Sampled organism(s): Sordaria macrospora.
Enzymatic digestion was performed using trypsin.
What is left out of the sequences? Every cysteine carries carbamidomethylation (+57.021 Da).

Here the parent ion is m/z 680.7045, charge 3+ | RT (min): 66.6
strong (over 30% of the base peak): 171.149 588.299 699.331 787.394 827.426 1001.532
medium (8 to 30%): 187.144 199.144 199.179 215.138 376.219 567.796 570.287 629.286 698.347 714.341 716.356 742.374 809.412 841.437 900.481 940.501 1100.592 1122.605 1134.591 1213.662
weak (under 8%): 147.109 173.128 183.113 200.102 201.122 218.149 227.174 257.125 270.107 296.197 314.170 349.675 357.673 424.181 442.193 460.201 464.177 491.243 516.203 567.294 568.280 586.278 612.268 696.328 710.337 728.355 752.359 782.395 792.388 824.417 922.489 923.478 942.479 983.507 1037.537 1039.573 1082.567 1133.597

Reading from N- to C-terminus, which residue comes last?
Lysine (K)

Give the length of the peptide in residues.
Peptide length = 20 residues.

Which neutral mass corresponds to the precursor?
2039.092 Da, i.e. (m/z − 1.00728) × 3.

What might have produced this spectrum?
VVDGSQQLLVTLAQPDGTAK
ID confidence: 99%
Alternative assignments: none found

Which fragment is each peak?
- a2, 171.15
- internal TL-CO, 187.14
- b2, 199.14
- internal LL-CO, 199.18
- internal AQ, 200.10
- y2-NH3, 201.12
- internal TL, 215.14
- y2, 218.15
- internal LL, 227.17
- internal QQ, 257.13
- internal PDG, 270.11
- b3, 314.17
- y7-H2O(2+), 349.68
- y4, 376.22
- internal PDGTA, 442.19
- y5, 491.24
- y6-H2O, 570.29
- b6, 586.28
- y6, 588.30
- b7-H2O, 696.33
- y7-H2O, 698.35
- y7-NH3, 699.33
- b7, 714.34
- y7, 716.36
- y8, 787.39
- b8-H2O, 809.41
- b8, 827.43
- y9, 900.48
- b9-H2O, 922.49
- b9-NH3, 923.48
- b9, 940.50
- y10-H2O, 983.51
- y10, 1001.53
- b10, 1039.57
- y11, 1100.59
- b11-H2O, 1122.61
- y12, 1213.66

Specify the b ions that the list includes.
b2, b3, b6, b7, b8, b9 and b10.

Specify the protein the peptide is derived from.
TauD/TfdA-like domain-containing protein (SMACR_05898, A0A8S9A128), residues 644 to 663.

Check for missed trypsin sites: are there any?
The peptide contains none.

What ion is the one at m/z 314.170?
m/z 314.170 is labelled b3, which refers to the first 3 residues (VVD), charge 1+.